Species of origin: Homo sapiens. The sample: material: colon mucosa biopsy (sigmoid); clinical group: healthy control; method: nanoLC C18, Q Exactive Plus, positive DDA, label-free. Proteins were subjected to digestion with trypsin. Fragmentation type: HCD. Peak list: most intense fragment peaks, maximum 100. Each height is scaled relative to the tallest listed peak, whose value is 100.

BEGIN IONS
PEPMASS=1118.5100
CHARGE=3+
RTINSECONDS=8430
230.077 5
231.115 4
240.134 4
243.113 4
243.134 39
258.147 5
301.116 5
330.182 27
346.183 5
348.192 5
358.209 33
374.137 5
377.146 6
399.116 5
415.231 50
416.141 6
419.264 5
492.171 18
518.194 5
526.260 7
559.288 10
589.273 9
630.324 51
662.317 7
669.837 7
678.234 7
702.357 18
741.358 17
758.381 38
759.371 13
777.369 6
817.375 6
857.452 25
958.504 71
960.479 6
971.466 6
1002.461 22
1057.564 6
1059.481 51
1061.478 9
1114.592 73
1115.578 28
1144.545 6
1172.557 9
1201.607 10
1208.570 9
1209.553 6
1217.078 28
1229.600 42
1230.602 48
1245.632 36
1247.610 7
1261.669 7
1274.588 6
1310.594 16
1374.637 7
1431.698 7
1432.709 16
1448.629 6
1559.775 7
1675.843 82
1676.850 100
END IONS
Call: IEFDNDADPTSESKEDQWMGVTVQSQGPGGK as its M+1 isotope
Certainty: probable, 85%
Alternative assignments: none of these [unlikely, 15%]
Modifications: none
Formula: C141H214N38O55S
Calculated monoisotopic mass: 3351.4837 Da
Matched intensity: 48%
Backbone bonds with an ion: 14 of 30
Source protein: Integrin alpha-6 (ITGA6, P23229)
Location: 97-127
Measured neutral mass: 3352.508 Da (M+1 peak)
Stretches of unproven order: I1-E2, F3-A7, P9-D16, S25-Q26, P28-K31
Fragment ions: int DN = 230.077, int KE-H2O = 240.134, b2 = 243.134, int KE = 258.147, int NDA = 301.116, y4 = 358.209, int FDN = 377.146, y5 = 415.231, int DNDA = 416.141, int FDND = 492.171, y6-NH3 = 526.260, y7 = 630.324, y8-NH3 = 741.358, y8 = 758.381, y9 = 857.452, y10 = 958.504, y11 = 1057.564, y12 = 1114.592, y23-NH3^2 = 1208.570, y23^2 = 1217.078, y13 = 1245.632, y24^2 = 1274.588, y14 = 1431.698, y14 13C = 1432.709, y15 = 1559.775